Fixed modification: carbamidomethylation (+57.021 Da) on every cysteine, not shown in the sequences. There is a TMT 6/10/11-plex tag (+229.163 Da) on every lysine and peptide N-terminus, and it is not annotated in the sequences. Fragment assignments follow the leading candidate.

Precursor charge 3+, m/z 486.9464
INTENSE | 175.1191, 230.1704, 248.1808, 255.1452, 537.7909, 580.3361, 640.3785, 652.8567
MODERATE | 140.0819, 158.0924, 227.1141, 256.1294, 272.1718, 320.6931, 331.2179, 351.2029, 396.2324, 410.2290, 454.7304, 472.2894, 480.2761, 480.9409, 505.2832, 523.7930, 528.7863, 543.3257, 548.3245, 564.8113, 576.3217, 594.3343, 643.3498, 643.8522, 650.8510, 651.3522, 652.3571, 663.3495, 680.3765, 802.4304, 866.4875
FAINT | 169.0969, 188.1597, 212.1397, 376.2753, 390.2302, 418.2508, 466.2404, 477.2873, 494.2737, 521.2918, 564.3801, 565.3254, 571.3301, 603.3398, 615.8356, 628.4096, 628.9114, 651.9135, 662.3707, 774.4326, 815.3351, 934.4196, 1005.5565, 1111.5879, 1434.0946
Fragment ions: 175.1191 y1 +R; 272.1718 y2 +P; 472.2894 y4 +SL; 543.3257 y5 +A; 640.3785 y6 +P; 320.6931 y6 2+; 521.2918 y10 2+; 564.8113 y11 2+ +S; 331.2179 b1 +T; 418.2508 b2 +S; 505.2832 b3 +S; 576.3217 b4 +A; 663.3495 b5 +S; 410.2290 b6 2+ +R; 494.2737 b8 2+ +PA; 537.7909 b9 2+ +S; 594.3343 b10 2+ +L; 158.0924 y1-NH3; 255.1452 y2-NH3; 390.2302 y7-NH3 2+; 866.4875 y8-NH3; 1111.5879 y11-NH3; 802.4304 b6-NH3; 528.7863 b9-H2O 2+; 477.2873 a3; 548.3245 a4; 480.9409 prec-H2O 3+; 169.0969 int(PA); 256.1294 int(PAS); 230.1704 whole tag
Proposed peptide: TSSASRPASLPR
Est. probability: 0.99
Lower-ranked matches: -
Modifications: only the fixed ones | Cleavages seen: 11 of 11 | Protein match: Cytospin-A (SPECC1L, Q69YQ0) | Position in protein: 920-931 | Neutral mass: 1457.817 Da | Residues the ladder does not order: none

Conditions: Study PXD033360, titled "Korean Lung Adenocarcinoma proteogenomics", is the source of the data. The sample was sourced from Homo sapiens. Digested with trypsin. Mass spectrometer Q Exactive, fragmentation HCD.